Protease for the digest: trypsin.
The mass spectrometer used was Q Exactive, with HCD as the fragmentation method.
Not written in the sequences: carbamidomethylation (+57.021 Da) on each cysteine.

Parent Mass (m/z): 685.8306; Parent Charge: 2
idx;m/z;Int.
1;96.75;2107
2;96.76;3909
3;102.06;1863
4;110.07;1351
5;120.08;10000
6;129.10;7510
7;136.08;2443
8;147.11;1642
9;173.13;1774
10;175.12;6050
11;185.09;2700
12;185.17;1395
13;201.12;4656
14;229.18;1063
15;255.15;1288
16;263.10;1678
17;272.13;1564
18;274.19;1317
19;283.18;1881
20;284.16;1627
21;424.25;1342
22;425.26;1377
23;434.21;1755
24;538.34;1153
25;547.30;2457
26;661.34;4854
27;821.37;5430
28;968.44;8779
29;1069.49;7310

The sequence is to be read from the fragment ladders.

Taking the precursor at m/z 685.8306 with its charge of 2+, we get a neutral mass of 1369.647 Da.

y series, C-terminal residue first, counted from water plus a proton (19.018):
y1 175.12: +156.10 = R
y2 274.19: +99.07 = V
y3 434.21: +160.02 = C(+57.02)
y4 547.30: +113.09 = L/I
y5 661.34: +114.04 = N
y6 821.37: +160.03 = C(+57.02)
y7 968.44: +147.07 = F
y8 1069.49: +101.05 = T
Gap from the last y ion to MH+: 301.16 = an unresolved gap

So far the sequence reads {301.16}TFCNLCVR, with masses in place of the unread parts. Leu and Ile weigh the same, so both are written L.

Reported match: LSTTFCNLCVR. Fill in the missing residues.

LST weighs 301.164, for the gap of 301.16.
Whole peptide: calculated 1369.648 Da, measured 1369.647.

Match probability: 99%
Explained peaks: imm F 120.08; a2 173.13; y1 175.12; b2 201.12; y2 274.19; b3-H2O 284.16; y3 434.21; y4 547.30; y5 661.34; y6 821.37; y7 968.44; y8 1069.49